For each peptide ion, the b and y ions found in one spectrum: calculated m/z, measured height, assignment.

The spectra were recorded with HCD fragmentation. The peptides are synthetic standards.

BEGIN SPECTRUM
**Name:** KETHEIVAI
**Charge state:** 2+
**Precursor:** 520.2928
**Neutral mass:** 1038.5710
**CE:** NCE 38
m/z	height	annotation
132.102	75.0	y1
203.139	73.0	y2
248.629	8.0	b4(2+)
258.145	4.0	b2
302.207	2.0	y3
313.151	86.0	b5(2+)
359.193	3.0	b3
369.693	63.0	b6(2+)
419.227	20.0	b7(2+)
454.745	4.0	b8(2+)
496.251	35.0	b4
625.294	100.0	b5
738.378	59.0	b6
837.446	19.0	b7
908.484	10.0	b8
END SPECTRUM

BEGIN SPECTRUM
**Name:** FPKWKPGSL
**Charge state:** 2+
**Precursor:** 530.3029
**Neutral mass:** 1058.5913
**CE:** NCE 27
m/z	height	annotation
132.102	3.0	y1
219.134	2.0	y2
245.128	11.0	b2
373.208	22.0	y4
408.242	41.0	y7(2+)
456.769	100.0	y8(2+)
464.756	5.0	b8(2+)
501.303	9.0	y5
559.303	5.0	b4
687.382	36.0	y6
815.477	31.0	y7
912.530	8.0	y8
END SPECTRUM

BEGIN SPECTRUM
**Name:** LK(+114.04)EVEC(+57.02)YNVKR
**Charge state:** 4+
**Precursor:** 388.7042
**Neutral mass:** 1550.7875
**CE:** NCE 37
m/z	height	annotation
175.119	100.0	y1
258.666	5.0	y4(2+)
303.214	41.0	y2
340.198	17.0	y5(2+)
356.229	6.0	b2
402.282	46.0	y3
420.213	18.0	y6(2+)
484.735	4.0	y7(2+)
485.272	20.0	b3
516.325	87.0	y4
679.389	72.0	y5
839.419	37.0	y6
968.462	27.0	y7
1067.530	4.0	y8
END SPECTRUM

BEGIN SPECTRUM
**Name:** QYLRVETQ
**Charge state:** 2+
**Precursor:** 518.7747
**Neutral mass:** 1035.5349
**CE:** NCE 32
m/z	height	annotation
147.076	74.0	y1
248.124	55.0	y2
445.740	19.0	b7(2+)
561.314	10.0	b4
632.336	28.0	y5
745.420	100.0	y6
789.425	27.0	b6
890.473	16.0	b7
908.484	29.0	y7
END SPECTRUM

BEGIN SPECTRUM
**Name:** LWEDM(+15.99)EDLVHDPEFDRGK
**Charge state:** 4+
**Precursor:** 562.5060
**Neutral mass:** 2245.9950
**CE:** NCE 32
m/z	height	annotation
147.113	2.0	y1
159.092	35.0	y4(3+)
180.621	3.0	y3(2+)
204.134	1.0	y2
300.171	43.0	b2
311.669	8.0	y5(2+)
360.235	14.0	y3
367.509	6.0	y9(3+)
424.717	85.0	y7(2+)
438.226	1.0	y11(3+)
475.262	8.0	y4
482.230	9.0	y8(2+)
544.240	5.0	b4
550.760	47.0	y9(2+)
568.595	7.0	y14(3+)
600.294	24.0	y10(2+)
606.937	5.0	y15(3+)
622.331	27.0	y5
649.951	4.0	y16(3+)
656.836	27.0	y11(2+)
700.295	6.0	b11(2+)
700.970	4.0	b17(3+)
711.978	5.0	y17(3+)
714.349	33.0	y12(2+)
751.373	10.0	y6
778.871	30.0	y13(2+)
848.426	100.0	y7
852.388	7.0	y14(2+)
909.902	14.0	y15(2+)
935.345	4.0	b7
963.453	18.0	y8
974.423	6.0	y16(2+)
1100.512	11.0	y9
1199.580	2.0	y10
END SPECTRUM

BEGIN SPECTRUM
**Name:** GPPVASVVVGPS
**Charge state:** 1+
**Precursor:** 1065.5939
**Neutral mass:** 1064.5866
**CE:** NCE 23
m/z	height	annotation
260.124	1.0	y3
351.203	5.0	b4
359.193	3.0	y4
422.240	10.0	b5
458.261	4.0	y5
509.272	4.0	b6
557.329	3.0	y6
608.340	32.0	b7
644.361	5.0	y7
707.409	63.0	b8
715.398	3.0	y8
806.477	100.0	b9
863.499	64.0	b10
911.520	1.0	y10
960.551	2.0	b11
END SPECTRUM

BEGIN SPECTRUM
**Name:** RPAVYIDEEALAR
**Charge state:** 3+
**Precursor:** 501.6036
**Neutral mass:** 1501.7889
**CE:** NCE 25
m/z	height	annotation
175.119	8.0	y1
180.124	1.0	y3(2+)
215.642	2.0	y4(2+)
246.156	22.0	y2
254.161	2.0	b2
294.169	6.0	b5(2+)
325.198	4.0	b3
344.685	2.0	y6(2+)
350.711	5.0	b6(2+)
359.240	29.0	y3
402.198	4.0	y7(2+)
408.224	11.0	b7(2+)
424.267	41.0	b4
430.277	62.0	y4
458.740	5.0	y8(2+)
472.745	9.0	b8(2+)
537.267	10.0	b9(2+)
540.272	1.0	y9(2+)
559.320	48.0	y5
572.785	4.0	b10(2+)
587.330	100.0	b5
688.362	29.0	y6
700.414	30.0	b6
803.389	55.0	y7
815.441	25.0	b7
916.473	6.0	y8
944.484	12.0	b8
1073.526	3.0	b9
1144.563	3.0	b10
END SPECTRUM

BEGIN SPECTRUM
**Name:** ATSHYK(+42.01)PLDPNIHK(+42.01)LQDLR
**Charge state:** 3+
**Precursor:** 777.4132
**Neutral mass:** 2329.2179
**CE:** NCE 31
m/z	height	annotation
175.119	12.0	y1
288.203	90.0	y2
397.183	15.0	b4
403.230	5.0	y3
414.206	1.0	b7(2+)
476.272	17.0	y7(2+)
528.261	1.0	b9(2+)
531.289	9.0	y4
532.814	6.0	y8(2+)
560.246	20.0	b5
589.836	4.0	y9(2+)
633.809	1.0	b11(2+)
638.362	100.0	y10(2+)
644.373	20.0	y5
695.875	4.0	y11(2+)
730.352	54.0	b6
752.418	4.0	y12(2+)
758.881	2.0	b13(2+)
800.944	32.0	y13(2+)
814.478	37.0	y6
843.934	5.0	b14(2+)
885.997	11.0	y14(2+)
900.476	2.0	b15(2+)
940.489	6.0	b8
951.537	44.0	y7
967.528	5.0	y15(2+)
1022.018	11.0	b17(2+)
1055.516	45.0	b9
1064.621	7.0	y8
1178.664	5.0	y9
1266.611	7.0	b11
1275.717	17.0	y10
1379.695	5.0	b12
1390.744	2.0	y11
1600.881	4.0	y13
END SPECTRUM

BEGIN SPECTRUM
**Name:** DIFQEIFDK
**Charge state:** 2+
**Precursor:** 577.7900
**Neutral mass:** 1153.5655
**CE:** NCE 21
m/z	height	annotation
147.113	3.0	y1
229.118	46.0	b2
262.140	8.0	y2
376.187	10.0	b3
390.200	1.0	y6(2+)
409.208	13.0	y3
463.735	76.0	y7(2+)
504.245	3.0	b4
520.277	2.0	y8(2+)
522.292	9.0	y4
633.288	9.0	b5
651.335	20.0	y5
746.372	6.0	b6
779.393	29.0	y6
893.440	2.0	b7
926.462	100.0	y7
END SPECTRUM

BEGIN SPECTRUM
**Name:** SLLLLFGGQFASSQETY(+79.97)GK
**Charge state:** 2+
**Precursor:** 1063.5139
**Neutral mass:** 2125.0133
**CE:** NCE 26
m/z	height	annotation
147.113	11.0	y1
201.123	43.0	b2
204.134	10.0	y2
314.207	87.0	b3
427.292	93.0	b4
447.164	11.0	y3
540.376	68.0	b5
548.212	33.0	y4
677.254	11.0	y5
687.444	25.0	b6
744.465	9.0	b7
892.345	12.0	y7
979.377	78.0	y8
1050.414	39.0	y9
1197.482	47.0	y10
1325.541	62.0	y11
1382.562	32.0	y12
1439.584	100.0	y13
1586.652	68.0	y14
1699.736	13.0	y15
END SPECTRUM

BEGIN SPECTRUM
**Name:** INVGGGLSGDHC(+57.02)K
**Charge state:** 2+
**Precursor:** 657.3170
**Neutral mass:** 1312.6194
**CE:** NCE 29
m/z	height	annotation
147.113	18.0	y1
228.134	89.0	b2
307.143	8.0	y2
327.203	10.0	b3
444.202	15.0	y3
494.219	14.0	y10(2+)
543.753	34.0	y11(2+)
600.775	21.0	y12(2+)
616.251	10.0	y5
703.283	23.0	y6
816.367	9.0	y7
873.388	18.0	y8
930.410	29.0	y9
987.431	100.0	y10
1086.500	39.0	y11
END SPECTRUM

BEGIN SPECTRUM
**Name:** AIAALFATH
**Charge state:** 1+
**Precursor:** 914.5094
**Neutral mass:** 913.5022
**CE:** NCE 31
m/z	height	annotation
156.077	75.0	y1
185.128	11.0	b2
256.166	57.0	b3
257.124	77.0	y2
327.203	100.0	b4
328.162	50.0	y3
440.287	41.0	b5
475.230	64.0	y4
587.355	23.0	b6
588.314	21.0	y5
658.392	15.0	b7
730.388	13.0	y7
END SPECTRUM

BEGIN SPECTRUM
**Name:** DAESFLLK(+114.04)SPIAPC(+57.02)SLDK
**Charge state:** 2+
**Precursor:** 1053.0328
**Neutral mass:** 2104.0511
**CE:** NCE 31
m/z	height	annotation
147.113	4.0	y1
187.071	8.0	b2
262.140	8.0	y2
316.114	11.0	b3
375.224	4.0	y3
403.146	16.0	b4
462.256	9.0	y4
550.214	19.0	b5
622.286	5.0	y5
663.298	35.0	b6
665.345	4.0	y11(2+)
719.339	100.0	y6
776.383	19.0	b7
778.429	3.0	y13(2+)
790.376	45.0	y7
903.460	4.0	y8
1000.513	80.0	y9
1018.520	11.0	b8
1087.545	99.0	y10
1105.552	5.0	b9
1329.683	36.0	y11
1386.726	4.0	b12
1442.767	21.0	y12
1555.851	7.0	y13
END SPECTRUM